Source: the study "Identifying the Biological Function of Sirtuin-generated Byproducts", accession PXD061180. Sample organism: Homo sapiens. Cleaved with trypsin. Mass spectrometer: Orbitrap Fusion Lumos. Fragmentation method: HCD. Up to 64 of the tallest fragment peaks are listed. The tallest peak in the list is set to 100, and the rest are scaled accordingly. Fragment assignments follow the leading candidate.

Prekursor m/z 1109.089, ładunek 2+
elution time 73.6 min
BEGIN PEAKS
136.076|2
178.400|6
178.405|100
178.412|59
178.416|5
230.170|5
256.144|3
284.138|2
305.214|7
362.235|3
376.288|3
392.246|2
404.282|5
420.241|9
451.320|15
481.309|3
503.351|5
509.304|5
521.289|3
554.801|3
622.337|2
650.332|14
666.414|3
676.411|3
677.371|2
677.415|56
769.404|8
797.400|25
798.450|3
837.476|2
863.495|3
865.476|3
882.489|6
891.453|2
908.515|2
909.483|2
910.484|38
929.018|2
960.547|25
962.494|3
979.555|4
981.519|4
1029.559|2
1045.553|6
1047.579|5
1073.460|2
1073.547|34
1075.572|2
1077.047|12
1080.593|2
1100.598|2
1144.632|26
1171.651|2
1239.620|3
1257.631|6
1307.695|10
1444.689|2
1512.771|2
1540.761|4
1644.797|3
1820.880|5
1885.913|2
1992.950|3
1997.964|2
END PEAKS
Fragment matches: {"451.32": "y1", "677.42": "y3", "863.50": "y4", "960.55": "y5", "1047.58": "y6", "1144.63": "y7", "1307.70": "y8", "420.24": "b1", "521.29": "b2", "650.33": "b3", "797.40": "b4", "910.48": "b5", "1073.55": "b6", "1257.63": "b8", "1540.76": "b10", "1029.56": "y6-H2O", "1239.62": "b8-H2O", "392.25": "a1", "622.34": "a3", "769.40": "a4", "882.49": "a5", "1045.55": "a6", "1512.77": "a10", "256.14": "internal PW-CO", "284.14": "internal PW", "136.08": "imm(Y)", "305.21": "cleaved tag"}
Candidate sequences:
1) [+304.2071]-DTEFIYPSPWPEK[+304.2071] (99%)
Mods: a TMTpro tag on the N-terminus and a TMTpro tag on K13; Elemental formula: C93[13C]14H155N17[15N]4O29; Explained intensity: 53%; Cleavages seen: 11 of 12; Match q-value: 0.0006; Protein: 5'-3' exoribonuclease 1 (XRN1, Q8IZH2); Location: 606-618; Observed mass: 2216.163 Da; Order not shown by the fragments: P11-E12